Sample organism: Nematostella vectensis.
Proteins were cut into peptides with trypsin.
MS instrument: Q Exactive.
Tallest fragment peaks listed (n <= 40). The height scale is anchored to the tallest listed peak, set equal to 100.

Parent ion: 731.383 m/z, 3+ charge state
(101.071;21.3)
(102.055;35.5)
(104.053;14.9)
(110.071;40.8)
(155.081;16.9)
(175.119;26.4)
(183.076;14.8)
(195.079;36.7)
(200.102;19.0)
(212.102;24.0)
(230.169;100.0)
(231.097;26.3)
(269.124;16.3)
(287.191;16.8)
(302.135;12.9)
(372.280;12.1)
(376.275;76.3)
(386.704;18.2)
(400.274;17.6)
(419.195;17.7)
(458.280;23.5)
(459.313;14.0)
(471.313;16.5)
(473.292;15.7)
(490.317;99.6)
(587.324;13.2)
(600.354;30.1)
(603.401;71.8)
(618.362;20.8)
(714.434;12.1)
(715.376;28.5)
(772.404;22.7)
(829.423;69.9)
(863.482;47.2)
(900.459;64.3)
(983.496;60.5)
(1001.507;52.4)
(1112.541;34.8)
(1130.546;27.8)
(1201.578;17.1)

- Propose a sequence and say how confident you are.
  (tmt)-LDEQGGATQ(deam)AQMELNK(tmt) (95%)

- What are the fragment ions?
  376.275 y1 | 490.317 y2 | 603.401 y3 | 863.482 y5 | 458.280 b2 | 587.324 b3 | 715.376 b4 | 772.404 b5 | 829.423 b6 | 900.459 b7 | 1001.507 b8 | 1130.546 b9 | 1201.578 b10 | 473.292 y2-NH3 | 714.434 y4-H2O | 983.496 b8-H2O | 1112.541 b9-H2O | 200.102 internal AQ | 231.097 internal TQ(deam) | 302.135 internal ATQ(deam) | 101.071 Imm-Q | 102.055 Imm-E | 104.053 Imm-M | 230.169 tag ion

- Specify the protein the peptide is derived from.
  Myosin motor domain-containing protein (NEMVEDRAFT_v1g60683, A7RUF8), residues 432 to 447.